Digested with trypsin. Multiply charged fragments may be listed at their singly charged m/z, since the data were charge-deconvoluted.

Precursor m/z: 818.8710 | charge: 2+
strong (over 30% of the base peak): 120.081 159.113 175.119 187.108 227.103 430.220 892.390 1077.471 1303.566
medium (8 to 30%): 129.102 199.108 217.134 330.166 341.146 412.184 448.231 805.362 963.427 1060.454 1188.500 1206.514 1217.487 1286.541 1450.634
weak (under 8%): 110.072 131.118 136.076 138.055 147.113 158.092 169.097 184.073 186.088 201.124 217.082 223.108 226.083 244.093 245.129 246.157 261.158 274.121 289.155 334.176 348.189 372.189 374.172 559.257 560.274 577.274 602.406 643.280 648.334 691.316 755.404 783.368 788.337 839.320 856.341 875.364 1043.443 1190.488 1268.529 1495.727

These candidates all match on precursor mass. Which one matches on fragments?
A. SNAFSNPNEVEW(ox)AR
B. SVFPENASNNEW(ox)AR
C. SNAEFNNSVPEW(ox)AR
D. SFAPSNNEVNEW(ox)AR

B fits best.

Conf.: highly likely
What each peak is: Imm-F = 120.081, y1-NH3 = 158.092, a2 = 159.113, b2-H2O = 169.097, y1 = 175.119, internal-NA = 186.088, b2 = 187.108, internal-PE-CO = 199.108, internal-FP-CO = 217.134, internal-EN-H2O = 226.083, internal-PE = 227.103, internal-EN = 244.093, internal-FP = 245.129, y2 = 246.157, internal-W(ox)A = 274.121, b3 = 334.176, internal-PEN = 341.146, internal-FPE = 374.172, internal-PENA = 412.184, y3-H2O = 430.220, y3 = 448.231, y4-H2O = 559.257, b5 = 560.274, y4 = 577.274, y11-H2O++ = 643.280, y5 = 691.316, y6-NH3 = 788.337, y6 = 805.362, y7-NH3 = 875.364, y7 = 892.390, y8 = 963.427, b10-NH3 = 1043.443, y9 = 1077.471, y10-H2O = 1188.500, y10 = 1206.514, y11-NH3 = 1286.541, y11 = 1303.566, y12 = 1450.634